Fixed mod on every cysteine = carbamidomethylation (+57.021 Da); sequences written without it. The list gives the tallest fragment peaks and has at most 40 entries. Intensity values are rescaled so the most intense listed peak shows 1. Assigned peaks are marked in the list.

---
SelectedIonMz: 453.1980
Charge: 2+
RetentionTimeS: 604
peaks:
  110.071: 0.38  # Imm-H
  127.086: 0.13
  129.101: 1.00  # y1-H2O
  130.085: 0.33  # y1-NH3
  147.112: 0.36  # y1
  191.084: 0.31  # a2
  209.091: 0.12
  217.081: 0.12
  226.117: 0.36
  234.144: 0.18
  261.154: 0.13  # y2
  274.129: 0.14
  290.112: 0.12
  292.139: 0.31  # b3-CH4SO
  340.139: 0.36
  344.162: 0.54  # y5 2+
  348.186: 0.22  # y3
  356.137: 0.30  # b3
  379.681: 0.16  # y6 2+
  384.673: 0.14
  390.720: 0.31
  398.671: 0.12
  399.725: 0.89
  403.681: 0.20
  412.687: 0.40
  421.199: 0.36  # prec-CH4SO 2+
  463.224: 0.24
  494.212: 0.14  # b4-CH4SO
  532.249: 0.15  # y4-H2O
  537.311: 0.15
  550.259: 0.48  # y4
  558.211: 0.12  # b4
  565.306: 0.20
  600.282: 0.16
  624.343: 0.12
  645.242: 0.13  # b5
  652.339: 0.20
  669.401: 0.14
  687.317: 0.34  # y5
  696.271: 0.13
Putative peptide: M(ox)AHW(ox)SNK
Certainty: probable, 90%
PTMs: oxidation on M1 and oxidation on W4 | Chemical formula: C38H56N12O12S | Backbone bonds with an ion: 6 of 6 | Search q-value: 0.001 | Precursor neutral mass: 904.381 Da

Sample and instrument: The origin of the sample is Mus musculus. The sample: material: neutrophils; treatment: fMLP; bait GST-Rac1-G15A; extract: GST-Rac1-G15A pull-down, high-pH reversed-phase fractions. Digestion enzyme: trypsin. The spectra come from Orbitrap Fusion Lumos, and fragmentation was by HCD.